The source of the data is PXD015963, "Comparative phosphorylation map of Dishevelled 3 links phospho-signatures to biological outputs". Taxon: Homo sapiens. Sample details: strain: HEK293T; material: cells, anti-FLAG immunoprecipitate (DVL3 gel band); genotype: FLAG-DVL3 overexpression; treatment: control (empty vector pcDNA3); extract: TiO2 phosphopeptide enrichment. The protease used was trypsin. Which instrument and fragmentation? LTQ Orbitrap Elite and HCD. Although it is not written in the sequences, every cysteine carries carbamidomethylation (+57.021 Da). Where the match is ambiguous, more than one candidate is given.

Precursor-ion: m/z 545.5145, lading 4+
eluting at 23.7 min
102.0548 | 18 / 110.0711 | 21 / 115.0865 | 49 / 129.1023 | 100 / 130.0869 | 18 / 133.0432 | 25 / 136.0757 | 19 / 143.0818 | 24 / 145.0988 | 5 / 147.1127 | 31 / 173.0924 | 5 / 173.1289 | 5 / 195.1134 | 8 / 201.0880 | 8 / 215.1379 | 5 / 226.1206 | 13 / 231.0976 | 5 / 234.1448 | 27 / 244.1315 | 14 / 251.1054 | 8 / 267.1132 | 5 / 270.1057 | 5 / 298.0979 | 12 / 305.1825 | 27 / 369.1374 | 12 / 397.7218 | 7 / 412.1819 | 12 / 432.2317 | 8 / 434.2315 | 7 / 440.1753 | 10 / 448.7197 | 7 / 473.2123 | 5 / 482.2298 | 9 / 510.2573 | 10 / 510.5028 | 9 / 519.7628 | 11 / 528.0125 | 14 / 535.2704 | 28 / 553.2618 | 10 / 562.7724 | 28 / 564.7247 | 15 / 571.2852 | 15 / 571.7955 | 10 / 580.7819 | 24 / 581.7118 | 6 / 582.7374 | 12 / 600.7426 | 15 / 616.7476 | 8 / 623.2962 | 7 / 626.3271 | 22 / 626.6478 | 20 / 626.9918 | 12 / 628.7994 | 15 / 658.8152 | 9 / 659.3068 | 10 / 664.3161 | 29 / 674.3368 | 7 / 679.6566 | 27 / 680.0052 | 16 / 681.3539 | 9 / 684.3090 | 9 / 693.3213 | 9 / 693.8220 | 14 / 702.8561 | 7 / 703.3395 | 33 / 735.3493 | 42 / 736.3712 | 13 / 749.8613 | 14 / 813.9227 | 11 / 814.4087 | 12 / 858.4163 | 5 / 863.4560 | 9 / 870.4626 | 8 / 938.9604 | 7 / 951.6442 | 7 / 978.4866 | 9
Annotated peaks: imm. E = 102.0548; imm. H = 110.0711; a2 = 115.0865; y1-H2O = 129.1023; y1-NH3 = 130.0869; imm. C(cam) = 133.0432; imm. Y = 136.0757; b2 = 143.0818; y1 = 147.1127; internal AE-CO = 173.0924; internal AE = 201.0880; internal ET = 231.0976; y2 = 234.1448; internal DK = 244.1315; internal CH = 298.0979; y3 = 305.1825; internal ACH = 369.1374; b7++ = 397.7218; y8++ = 432.2317; y4 = 434.2315; b4 = 440.1753; b12+++ = 482.2298; b9++ = 519.7628; y5 = 535.2704; b5 = 553.2618; y6 = 664.3161; y17+++ = 679.6566; b6 = 681.3539; y12-H2O++ = 684.3090; y18+++ = 703.3395; y7 = 735.3493; y13++ = 749.8613; y8 = 863.4560; y16++ = 938.9604; y9 = 978.4866
Candidate peptides:
  AACHLKLEDYDKAETEASK | 99%
Mods: only the fixed ones | Formula: C92H147N25O34S | Monoisotopic mass: 2178.0263 Da | Mass error: +1.2 ppm | Intensity explained: 61% | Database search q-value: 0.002 | Protein's organism: Homo sapiens | Neutral mass: 2178.029 Da | Order not shown by the fragments: E8-D9